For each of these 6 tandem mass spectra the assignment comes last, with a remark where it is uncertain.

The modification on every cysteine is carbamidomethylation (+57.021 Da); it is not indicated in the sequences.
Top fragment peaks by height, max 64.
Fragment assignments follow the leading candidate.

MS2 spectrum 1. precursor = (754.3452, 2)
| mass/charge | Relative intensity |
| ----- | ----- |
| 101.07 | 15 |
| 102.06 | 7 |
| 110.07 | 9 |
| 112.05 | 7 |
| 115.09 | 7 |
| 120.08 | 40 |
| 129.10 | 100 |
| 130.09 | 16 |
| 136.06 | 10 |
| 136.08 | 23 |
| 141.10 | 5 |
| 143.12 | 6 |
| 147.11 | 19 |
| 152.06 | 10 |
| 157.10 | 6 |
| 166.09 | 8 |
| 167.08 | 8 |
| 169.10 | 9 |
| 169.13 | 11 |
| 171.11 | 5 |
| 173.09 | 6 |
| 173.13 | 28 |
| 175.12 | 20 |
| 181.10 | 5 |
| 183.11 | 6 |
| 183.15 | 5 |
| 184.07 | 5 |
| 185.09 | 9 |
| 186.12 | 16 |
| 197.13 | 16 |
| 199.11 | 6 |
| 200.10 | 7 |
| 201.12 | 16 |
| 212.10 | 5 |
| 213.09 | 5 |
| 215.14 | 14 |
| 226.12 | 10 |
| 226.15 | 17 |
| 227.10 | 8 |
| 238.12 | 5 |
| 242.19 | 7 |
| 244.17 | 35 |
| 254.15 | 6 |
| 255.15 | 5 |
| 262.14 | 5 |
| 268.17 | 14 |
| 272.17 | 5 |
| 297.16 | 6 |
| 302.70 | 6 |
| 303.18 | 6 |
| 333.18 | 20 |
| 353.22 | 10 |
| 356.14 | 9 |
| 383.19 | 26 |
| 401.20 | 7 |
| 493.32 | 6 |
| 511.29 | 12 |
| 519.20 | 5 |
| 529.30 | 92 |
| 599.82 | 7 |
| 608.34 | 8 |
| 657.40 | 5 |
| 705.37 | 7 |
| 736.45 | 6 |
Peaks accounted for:
120.08 imm. F
129.10 y1-H2O
130.09 y1-NH3
136.08 imm. Y
147.11 y1
169.10 b2-NH3
186.12 b2
226.15 y2-H2O
244.17 y2
255.15 b3-H2O
268.17 int GIP
383.19 int DGIP
511.29 y5-H2O
529.30 y5
705.37 prec-H3PO4²⁺
Interpretation: GKSAASFYS[+79.9663]DGIPK
Match confidence: 0.40
Not ruled out: GKSAAS[+79.9663]FYSDGIPK, probability 0.25; GKS[+79.9663]AASFYSDGIPK, probability 0.25
The site of the modification is ambiguous.
Organism: Neurospora crassa

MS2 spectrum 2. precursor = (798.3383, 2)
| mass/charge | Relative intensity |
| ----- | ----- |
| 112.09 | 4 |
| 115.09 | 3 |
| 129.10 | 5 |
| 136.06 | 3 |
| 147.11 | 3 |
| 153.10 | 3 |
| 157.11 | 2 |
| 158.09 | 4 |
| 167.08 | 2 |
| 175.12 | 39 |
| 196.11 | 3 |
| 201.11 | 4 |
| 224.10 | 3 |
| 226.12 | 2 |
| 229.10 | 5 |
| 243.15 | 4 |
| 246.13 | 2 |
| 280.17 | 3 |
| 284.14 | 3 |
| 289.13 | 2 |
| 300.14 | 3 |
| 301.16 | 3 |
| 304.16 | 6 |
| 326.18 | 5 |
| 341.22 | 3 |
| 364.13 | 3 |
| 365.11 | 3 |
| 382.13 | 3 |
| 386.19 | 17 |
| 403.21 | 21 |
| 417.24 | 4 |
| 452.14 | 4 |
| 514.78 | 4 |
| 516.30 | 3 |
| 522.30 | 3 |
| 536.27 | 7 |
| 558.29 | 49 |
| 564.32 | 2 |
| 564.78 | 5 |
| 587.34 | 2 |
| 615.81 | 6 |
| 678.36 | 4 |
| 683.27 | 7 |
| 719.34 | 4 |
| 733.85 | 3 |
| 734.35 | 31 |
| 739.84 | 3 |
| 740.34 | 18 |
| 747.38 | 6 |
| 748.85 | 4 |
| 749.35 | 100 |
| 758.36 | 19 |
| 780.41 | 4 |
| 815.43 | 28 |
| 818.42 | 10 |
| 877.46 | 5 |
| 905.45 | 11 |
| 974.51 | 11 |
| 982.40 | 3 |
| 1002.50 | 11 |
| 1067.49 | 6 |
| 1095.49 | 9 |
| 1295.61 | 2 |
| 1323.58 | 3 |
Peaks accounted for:
112.09 imm. R-NH3
157.11 y1-H2O
158.09 y1-NH3
175.12 y1
201.11 int PM-CO
229.10 int PM
289.13 y2-NH3
300.14 int PMA
301.16 int SGR
386.19 y3-NH3
403.21 y3
514.78 y9²⁺
516.30 y4
558.29 y10²⁺
587.34 y5
615.81 y11²⁺
749.35 prec-H3PO4²⁺
815.43 y7
982.40 b10-H3PO4
1095.49 b11-H3PO4
1323.58 b13-H3PO4
Interpretation: [-17.0265]-QSS[+79.9663]DSGRPMAIPMR
Match confidence: 0.85
Not ruled out: [-17.0265]-QS[+79.9663]SDSGRPMAIPMR, probability 0.15
The site of the modification is ambiguous.
Monoisotopic mass: 1594.6633 Da
Share of listed intensity explained: 56%
Backbone bonds with an ion: 8 of 13
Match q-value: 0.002
Organism: Neurospora crassa
Residues whose order the peaks leave open: Q1-S3, G6-R7, P8-M9, P12-M13

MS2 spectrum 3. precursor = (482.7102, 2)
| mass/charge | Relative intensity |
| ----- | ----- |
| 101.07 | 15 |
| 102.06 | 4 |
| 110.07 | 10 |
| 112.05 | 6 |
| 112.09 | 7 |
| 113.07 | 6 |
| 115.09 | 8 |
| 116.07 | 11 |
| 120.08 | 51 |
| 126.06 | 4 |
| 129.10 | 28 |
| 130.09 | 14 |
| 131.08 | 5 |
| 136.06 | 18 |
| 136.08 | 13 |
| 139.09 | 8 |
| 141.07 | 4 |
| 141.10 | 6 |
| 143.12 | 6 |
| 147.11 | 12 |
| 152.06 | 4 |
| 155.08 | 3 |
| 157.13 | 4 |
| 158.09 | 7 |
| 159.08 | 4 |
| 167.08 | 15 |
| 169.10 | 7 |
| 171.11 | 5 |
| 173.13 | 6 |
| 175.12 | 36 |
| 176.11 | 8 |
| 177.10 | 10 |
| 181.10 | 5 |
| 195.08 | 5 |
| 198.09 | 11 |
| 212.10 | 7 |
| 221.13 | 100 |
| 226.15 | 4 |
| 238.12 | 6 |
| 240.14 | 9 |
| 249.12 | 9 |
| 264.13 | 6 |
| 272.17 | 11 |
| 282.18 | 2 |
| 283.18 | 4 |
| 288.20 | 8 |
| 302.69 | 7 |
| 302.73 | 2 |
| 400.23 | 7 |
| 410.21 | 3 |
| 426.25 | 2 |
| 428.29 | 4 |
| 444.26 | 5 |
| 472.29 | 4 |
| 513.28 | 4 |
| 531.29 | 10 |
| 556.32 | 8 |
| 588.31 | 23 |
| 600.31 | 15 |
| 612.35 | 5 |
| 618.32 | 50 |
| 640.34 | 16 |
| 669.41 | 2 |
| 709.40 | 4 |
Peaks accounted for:
112.09 imm. R-NH3
120.08 imm. F
158.09 y1-NH3
175.12 y1
221.13 a2
249.12 b2
288.20 y2
444.26 y4-H3PO4
531.29 y5-H3PO4
618.32 y6-H3PO4
Interpretation: TFSSS[+79.9663]SLR
Match confidence: 0.50
Not ruled out: TFSS[+79.9663]SSLR, probability 0.20; TFSSSS[+79.9663]LR, probability 0.15; TFS[+79.9663]SSSLR, probability 0.10
The site of the modification is ambiguous.
Organism: Neurospora crassa

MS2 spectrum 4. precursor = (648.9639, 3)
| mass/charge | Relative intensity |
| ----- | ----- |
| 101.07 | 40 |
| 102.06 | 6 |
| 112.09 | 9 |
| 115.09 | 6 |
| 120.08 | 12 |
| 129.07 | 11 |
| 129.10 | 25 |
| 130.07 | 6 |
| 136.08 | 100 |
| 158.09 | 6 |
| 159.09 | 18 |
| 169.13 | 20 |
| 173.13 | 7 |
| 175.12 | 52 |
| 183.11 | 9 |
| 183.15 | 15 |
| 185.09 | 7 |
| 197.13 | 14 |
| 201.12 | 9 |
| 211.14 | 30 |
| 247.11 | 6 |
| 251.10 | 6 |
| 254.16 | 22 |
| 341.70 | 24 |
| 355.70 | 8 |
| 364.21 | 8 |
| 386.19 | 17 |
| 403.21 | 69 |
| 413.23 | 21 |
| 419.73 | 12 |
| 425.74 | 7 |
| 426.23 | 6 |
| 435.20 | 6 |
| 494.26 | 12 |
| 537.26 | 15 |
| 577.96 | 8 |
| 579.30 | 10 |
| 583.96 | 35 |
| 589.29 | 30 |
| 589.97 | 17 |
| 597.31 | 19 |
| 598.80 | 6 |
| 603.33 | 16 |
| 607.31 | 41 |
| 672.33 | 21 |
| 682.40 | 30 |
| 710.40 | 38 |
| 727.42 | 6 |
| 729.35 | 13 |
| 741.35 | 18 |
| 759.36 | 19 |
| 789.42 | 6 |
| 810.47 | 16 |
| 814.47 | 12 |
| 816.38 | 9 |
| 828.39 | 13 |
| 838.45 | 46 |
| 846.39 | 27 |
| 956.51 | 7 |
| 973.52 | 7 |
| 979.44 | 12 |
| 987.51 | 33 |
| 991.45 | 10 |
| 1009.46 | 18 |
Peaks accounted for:
101.07 a2
112.09 imm. R-NH3
129.07 b2
136.08 imm. Y
158.09 y1-NH3
159.09 imm. W
173.13 int SL-CO
175.12 y1
183.11 int SL-H2O
185.09 int PS
201.12 int SL
251.10 int YS
254.16 int RP
355.70 b7²⁺
386.19 y3-NH3
403.21 y3
413.23 b4
419.73 b8²⁺
426.23 int PSLQ
579.30 b6-H2O
589.29 y4
597.31 b6
672.33 y5-H3PO4
682.40 a7
710.40 b7
759.36 y6-H3PO4
838.45 b8
846.39 y7-H3PO4
1009.46 y8-H3PO4
Interpretation: AGQRPSLQYSST[+79.9663]WPMR
Match confidence: 0.70
Not ruled out: AGQRPSLQYSS[+79.9663]TWPMR, probability 0.25
The site of the modification is ambiguous.
Organism: Neurospora crassa

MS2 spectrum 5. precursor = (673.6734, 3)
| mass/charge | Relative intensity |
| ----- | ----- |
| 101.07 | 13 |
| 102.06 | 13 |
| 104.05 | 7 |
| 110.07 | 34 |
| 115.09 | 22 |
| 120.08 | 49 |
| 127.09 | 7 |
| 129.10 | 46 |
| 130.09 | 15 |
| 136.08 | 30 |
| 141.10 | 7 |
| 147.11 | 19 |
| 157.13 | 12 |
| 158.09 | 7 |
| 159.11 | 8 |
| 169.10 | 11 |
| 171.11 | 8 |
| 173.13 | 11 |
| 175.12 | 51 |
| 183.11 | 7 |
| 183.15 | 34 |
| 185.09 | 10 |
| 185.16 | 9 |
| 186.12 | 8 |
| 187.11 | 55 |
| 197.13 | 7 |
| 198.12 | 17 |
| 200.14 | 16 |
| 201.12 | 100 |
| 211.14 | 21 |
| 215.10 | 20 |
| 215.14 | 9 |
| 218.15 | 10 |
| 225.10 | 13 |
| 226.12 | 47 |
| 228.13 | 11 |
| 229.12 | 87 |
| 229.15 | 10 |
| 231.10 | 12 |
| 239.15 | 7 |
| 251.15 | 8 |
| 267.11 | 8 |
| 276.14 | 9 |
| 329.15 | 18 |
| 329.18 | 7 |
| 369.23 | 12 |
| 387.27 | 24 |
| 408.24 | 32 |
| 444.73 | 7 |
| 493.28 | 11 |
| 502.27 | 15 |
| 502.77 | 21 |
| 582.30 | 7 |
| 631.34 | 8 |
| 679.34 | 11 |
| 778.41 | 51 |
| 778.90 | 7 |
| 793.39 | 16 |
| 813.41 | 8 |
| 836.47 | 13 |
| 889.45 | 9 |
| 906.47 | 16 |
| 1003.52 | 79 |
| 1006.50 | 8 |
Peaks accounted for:
101.07 imm. Q
102.06 imm. E
120.08 imm. F
129.10 y1-H2O
130.09 y1-NH3
147.11 y1
187.11 a2
200.14 y2-H2O
201.12 y2-NH3
215.10 b2
218.15 y2
329.15 b3
329.18 y3-NH3
493.28 y4
679.34 y6
793.39 y7
1006.50 y9
Interpretation: DVNLTEIVENVNGEFQAK
Match confidence: 0.90
Not ruled out: none
Monoisotopic mass: 2017.9956 Da
Share of listed intensity explained: 33%
Backbone bonds with an ion: 8 of 17
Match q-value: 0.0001
Organism: Neurospora crassa
Residues whose order the peaks leave open: D1-V2, L4-E9, N10-V11, G13-E14, F15-Q16

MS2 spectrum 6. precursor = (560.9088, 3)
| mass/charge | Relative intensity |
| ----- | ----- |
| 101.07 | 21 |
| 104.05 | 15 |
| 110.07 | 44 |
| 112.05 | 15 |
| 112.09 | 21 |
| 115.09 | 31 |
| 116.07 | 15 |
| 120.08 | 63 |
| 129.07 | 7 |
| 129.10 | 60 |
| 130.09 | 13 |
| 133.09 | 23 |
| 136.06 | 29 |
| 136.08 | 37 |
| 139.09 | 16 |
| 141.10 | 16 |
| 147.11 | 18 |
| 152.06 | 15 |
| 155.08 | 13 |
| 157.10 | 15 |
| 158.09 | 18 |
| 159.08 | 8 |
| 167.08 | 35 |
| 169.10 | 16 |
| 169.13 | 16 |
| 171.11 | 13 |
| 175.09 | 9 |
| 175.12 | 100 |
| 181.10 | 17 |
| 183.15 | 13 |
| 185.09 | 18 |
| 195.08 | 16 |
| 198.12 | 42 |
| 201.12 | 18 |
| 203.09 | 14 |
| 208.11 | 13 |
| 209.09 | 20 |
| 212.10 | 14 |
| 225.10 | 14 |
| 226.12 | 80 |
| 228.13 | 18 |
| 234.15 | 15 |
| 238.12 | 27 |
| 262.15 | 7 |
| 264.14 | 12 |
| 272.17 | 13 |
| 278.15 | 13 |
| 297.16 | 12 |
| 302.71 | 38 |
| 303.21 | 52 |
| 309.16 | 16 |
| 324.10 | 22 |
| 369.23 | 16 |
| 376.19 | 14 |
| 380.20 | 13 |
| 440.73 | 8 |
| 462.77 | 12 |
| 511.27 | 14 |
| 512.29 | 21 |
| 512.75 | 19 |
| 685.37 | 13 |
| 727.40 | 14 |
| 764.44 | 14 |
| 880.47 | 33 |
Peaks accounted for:
101.07 imm. Q
110.07 imm. H
112.09 imm. R-NH3
158.09 y1-NH3
175.12 y1
226.12 b3-H3PO4
228.13 int GVA
278.15 y4²⁺
297.16 b4-H3PO4
303.21 y2
324.10 b3
440.73 y7²⁺
880.47 y7
Interpretation: S[+79.9663]GVAT[+79.9663]PQPDLHDKR
Match confidence: 0.90
Not ruled out: none
Monoisotopic mass: 1679.7070 Da
Share of listed intensity explained: 31%
Backbone bonds with an ion: 5 of 13
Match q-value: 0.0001
Organism: Neurospora crassa
Residues whose order the peaks leave open: S1-V3, A4-Q7, P8-L10, H11-D12

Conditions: Organism: Neurospora crassa. The protease used was trypsin. Recorded on Q Exactive.